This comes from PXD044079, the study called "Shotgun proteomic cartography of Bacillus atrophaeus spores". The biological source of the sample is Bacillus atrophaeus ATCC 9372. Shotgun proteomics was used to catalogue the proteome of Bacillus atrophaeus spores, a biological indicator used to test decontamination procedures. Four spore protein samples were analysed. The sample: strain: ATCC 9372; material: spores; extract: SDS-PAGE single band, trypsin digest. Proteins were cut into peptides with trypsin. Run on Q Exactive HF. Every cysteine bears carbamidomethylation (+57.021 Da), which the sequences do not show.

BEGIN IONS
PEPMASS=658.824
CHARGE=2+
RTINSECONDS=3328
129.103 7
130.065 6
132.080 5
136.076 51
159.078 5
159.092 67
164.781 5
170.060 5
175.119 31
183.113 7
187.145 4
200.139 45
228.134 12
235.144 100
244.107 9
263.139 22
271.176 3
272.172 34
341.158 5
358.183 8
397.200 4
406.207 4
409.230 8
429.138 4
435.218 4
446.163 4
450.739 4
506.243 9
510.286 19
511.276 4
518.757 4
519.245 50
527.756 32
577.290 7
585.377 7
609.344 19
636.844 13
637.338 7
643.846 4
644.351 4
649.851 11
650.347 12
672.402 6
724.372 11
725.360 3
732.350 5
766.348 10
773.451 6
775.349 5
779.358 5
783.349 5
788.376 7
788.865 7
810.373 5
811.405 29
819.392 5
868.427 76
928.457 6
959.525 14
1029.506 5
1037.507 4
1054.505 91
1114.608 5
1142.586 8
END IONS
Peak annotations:
imm. Y: 136.076
imm. W: 159.092
y1: 175.119
a2: 235.144
WG internal: 244.107
b2: 263.139
y2: 272.172
y7-H2O^2+: 397.200
y7^2+: 406.207
y3: 409.230
WGSD internal: 446.163
b4: 506.243
y9-H2O^2+: 518.757
y9-NH3^2+: 519.245
y9^2+: 527.756
y10^2+: 577.290
y5: 609.344
y6: 724.372
y7: 811.405
y8: 868.427
y9: 1054.505
Potential peptides:
- YVWGSDVTHPR, probability 99%
PTMs: none
Formula: C60H85N17O17
Backbone bonds with an ion: 9 of 10
Protein's organism: Bacillus atrophaeus
Precursor neutral mass: 1315.633 Da
Order not shown by the fragments: V7-T8
Likely co-fragmented peptide: SGGRWTSPVTIR, 2+, precursor 658.86. Ions: b4 358.183, y6 672.402, y7 773.451, b9 928.457, y8 959.525, b10 1029.506